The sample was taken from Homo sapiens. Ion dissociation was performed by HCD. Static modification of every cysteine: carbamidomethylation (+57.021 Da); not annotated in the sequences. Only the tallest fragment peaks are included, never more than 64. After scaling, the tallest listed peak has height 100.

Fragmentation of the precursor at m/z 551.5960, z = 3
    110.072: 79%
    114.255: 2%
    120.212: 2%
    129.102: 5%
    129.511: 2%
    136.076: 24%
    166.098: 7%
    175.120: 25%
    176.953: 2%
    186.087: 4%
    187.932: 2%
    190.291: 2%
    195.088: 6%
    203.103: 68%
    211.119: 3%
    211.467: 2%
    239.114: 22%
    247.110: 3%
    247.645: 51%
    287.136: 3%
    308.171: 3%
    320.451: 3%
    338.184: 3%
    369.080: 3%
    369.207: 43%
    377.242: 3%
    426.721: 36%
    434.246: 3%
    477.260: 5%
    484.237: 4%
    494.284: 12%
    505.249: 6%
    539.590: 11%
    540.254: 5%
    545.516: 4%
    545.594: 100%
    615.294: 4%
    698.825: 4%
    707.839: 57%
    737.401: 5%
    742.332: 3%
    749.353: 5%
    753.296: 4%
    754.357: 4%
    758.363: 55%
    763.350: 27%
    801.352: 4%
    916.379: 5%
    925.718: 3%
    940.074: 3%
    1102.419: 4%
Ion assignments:
y1 175.120
y3 494.284
y3++ 247.645
y5 737.401
y5++ 369.207
y6++ 426.721
y7++ 484.237
y9++ 615.294
y11++ 707.839
y12++ 758.363
b2 239.114
b7 801.352
b8 916.379
y3-NH3 477.260
y12-H2O++ 749.353
b5-H2O 505.249
a2 211.119
parent-H2O+++ 545.594
internal-GQ 186.087
internal-TGQ 287.136
imm. H 110.072
imm. Y 136.076
Best candidate: HTGQVYDDKDYRR
Conf.: 99%
Competing matches: -
Molecular formula: C70H105N23O24
Mass error: -2.5 ppm
Matched intensity: 74%
Cleavages seen: 8 of 12
Protein's organism: Homo sapiens
Neutral mass: 1651.766 Da
Order taken from the database: G3-Q4, V5-Y6, K9-D10, Y11-R12